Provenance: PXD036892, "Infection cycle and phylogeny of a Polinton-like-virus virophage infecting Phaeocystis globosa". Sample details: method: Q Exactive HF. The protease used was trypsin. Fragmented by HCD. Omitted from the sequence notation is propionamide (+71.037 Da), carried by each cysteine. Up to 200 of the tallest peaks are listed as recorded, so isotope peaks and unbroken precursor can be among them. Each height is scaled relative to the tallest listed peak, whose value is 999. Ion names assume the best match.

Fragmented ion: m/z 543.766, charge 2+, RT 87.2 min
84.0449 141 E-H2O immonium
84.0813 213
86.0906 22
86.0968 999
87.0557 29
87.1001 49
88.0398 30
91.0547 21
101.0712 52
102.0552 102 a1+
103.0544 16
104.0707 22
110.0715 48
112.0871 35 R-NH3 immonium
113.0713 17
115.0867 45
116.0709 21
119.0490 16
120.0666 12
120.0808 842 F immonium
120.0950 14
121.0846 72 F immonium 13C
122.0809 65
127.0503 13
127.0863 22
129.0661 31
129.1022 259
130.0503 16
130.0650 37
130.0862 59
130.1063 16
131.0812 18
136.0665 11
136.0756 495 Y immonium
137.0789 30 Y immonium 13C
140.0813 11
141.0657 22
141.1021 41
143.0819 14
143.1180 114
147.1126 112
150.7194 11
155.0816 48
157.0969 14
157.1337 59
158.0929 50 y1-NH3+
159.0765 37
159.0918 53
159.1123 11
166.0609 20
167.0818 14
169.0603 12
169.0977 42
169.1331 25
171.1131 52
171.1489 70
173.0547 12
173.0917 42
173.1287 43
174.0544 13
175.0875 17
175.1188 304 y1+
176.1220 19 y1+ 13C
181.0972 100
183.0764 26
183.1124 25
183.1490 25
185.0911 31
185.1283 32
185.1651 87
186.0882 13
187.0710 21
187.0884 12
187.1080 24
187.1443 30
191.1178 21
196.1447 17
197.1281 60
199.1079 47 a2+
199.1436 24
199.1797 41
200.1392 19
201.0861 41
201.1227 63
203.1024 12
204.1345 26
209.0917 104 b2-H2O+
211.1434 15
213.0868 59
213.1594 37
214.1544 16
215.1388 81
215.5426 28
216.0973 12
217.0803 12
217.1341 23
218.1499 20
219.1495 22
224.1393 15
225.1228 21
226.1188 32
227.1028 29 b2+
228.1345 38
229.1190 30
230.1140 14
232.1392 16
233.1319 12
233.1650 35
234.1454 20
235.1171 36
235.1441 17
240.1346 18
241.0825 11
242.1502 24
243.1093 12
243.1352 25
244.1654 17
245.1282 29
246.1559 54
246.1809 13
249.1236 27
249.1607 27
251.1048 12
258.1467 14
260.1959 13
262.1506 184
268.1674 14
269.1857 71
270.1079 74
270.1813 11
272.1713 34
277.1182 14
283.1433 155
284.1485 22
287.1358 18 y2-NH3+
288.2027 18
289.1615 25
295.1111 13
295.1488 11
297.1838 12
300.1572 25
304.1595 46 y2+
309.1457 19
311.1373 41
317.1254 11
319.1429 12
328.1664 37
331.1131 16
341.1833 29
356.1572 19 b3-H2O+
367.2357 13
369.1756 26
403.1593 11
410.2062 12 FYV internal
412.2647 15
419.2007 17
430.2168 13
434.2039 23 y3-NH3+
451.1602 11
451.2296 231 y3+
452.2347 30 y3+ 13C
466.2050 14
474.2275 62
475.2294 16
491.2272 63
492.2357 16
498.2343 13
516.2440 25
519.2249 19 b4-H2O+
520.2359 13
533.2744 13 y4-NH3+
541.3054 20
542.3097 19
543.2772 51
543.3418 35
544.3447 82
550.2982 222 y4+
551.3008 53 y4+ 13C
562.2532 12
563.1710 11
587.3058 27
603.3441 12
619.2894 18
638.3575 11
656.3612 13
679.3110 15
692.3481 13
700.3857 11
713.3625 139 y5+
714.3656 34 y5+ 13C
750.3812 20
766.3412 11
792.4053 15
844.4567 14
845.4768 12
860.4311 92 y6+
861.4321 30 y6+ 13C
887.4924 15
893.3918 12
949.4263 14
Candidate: EPFYVFER (prob. 0.99)
Modifications: none; Share of listed intensity explained: 34%; Source protein: Glycosyl transferase family 1 domain-containing protein (PANT1444_LOCUS10652, A0A7S0EMB9); Order not shown by the fragments: E1-P2